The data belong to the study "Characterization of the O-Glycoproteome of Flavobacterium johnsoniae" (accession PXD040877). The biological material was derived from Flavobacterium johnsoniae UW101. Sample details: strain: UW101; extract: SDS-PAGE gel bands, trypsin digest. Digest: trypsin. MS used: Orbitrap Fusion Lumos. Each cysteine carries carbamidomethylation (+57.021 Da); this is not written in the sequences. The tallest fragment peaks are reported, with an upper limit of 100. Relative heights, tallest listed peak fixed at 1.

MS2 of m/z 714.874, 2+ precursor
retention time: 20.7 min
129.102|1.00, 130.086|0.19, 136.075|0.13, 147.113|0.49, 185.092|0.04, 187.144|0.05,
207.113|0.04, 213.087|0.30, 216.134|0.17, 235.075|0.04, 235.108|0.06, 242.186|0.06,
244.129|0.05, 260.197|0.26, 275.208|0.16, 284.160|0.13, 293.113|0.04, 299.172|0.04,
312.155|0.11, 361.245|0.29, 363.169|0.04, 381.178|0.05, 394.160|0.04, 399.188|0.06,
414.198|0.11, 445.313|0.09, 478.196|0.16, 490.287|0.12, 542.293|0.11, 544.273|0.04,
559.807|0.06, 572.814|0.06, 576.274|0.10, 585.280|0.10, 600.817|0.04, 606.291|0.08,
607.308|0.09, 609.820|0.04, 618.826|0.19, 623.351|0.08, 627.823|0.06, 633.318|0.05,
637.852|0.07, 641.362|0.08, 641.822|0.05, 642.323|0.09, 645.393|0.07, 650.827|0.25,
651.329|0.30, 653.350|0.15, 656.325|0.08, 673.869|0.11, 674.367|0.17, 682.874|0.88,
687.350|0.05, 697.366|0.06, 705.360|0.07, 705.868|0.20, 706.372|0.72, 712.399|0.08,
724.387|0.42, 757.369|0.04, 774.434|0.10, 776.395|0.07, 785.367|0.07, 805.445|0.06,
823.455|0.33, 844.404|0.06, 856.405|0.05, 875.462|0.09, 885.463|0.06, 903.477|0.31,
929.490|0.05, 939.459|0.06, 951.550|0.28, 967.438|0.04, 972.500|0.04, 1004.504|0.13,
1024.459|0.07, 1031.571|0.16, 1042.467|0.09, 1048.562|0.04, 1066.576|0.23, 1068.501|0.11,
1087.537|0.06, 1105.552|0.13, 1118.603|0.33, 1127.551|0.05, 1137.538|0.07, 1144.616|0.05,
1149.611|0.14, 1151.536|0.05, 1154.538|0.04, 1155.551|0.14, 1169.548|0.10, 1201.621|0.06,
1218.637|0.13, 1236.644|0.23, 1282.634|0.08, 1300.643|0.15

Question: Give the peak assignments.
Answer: 147.113 = y1, 260.197 = y2, 361.245 = y3, 490.287 = y4, 653.350 = y5, 724.387 = y6, 823.455 = y7, 951.550 = y8, 1066.576 = y9, 607.308 = y10++, 1300.643 = y11, 650.827 = y11++, 216.134 = b2, 363.169 = b3, 478.196 = b4, 606.291 = b5, 705.360 = b6, 776.395 = b7, 939.459 = b8, 1068.501 = b9, 1169.548 = b10, 585.280 = b10++, 1282.634 = b11, 641.822 = b11++, 129.102 = y1-H2O, 130.086 = y1-NH3, 242.186 = y2-H2O, 805.445 = y7-H2O, 1048.562 = y9-H2O, 1149.611 = y10-CH4SO, 1236.644 = y11-CH4SO, 618.826 = y11-CH4SO++, 299.172 = b3-CH4SO, 414.198 = b4-CH4SO, 542.293 = b5-CH4SO, 641.362 = b6-CH4SO, 687.350 = b6-H2O, 712.399 = b7-CH4SO, 875.462 = b8-CH4SO, 1004.504 = b9-CH4SO, 1105.552 = b10-CH4SO, 1151.536 = b10-H2O, 576.274 = b10-H2O++, 1218.637 = b11-CH4SO, 682.874 = precursor-CH4SO++, 705.868 = precursor-H2O++, 207.113 = internal AY-CO, 235.075 = internal SM[Oxidation], 235.108 = internal AY, 244.129 = internal DK, 293.113 = internal YE, 394.160 = internal YET, 136.075 = immonium Y, 651.329 = y11++ isotope

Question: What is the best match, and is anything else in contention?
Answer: KSM[Oxidation]DKVAYETLK (confidence 0.99)

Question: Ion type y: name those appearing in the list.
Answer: y1, y2, y3, y4, y5, y6, y7, y8, y9, y10 and y11.

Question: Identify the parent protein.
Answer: Lipid/polyisoprenoid-binding YceI-like domain-containing protein (Fjoh_1780, A5FJ04), residues 90 to 101.